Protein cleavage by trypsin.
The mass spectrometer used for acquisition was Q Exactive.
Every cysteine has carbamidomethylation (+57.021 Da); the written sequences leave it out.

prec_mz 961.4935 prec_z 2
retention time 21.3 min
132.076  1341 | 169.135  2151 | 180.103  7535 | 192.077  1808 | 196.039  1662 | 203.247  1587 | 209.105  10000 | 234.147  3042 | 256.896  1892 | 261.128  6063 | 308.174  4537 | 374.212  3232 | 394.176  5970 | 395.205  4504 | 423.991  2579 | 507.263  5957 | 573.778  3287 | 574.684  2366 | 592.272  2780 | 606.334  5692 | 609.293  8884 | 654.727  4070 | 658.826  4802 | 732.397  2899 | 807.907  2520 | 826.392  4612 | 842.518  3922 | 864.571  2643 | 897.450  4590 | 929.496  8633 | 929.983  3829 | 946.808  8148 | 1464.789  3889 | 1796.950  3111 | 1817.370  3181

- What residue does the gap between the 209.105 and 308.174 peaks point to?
  For a gap of 99.069, the match is valine (V), with residue mass 99.068.

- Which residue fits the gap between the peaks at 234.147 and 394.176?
  Between the peaks lies a gap of 160.029, matching cysteine (C) with carbamidomethylation, for which the residue mass is 160.031.

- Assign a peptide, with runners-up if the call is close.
  AHVSPHEM(ox)LQAVVLCSK (secure, 99%)

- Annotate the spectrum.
  234.147: y2+ +SK
394.176: y3+ +C
507.263: y4+ +L
606.334: y5+ +V
807.907: y14++
209.105: b2+ +AH
308.174: b3+ +V
395.205: b4+ +S
573.778: b10++
609.293: b11++ +A
658.826: b12++ +V
929.496: parent-CH4SO++
261.128: internal M(ox)L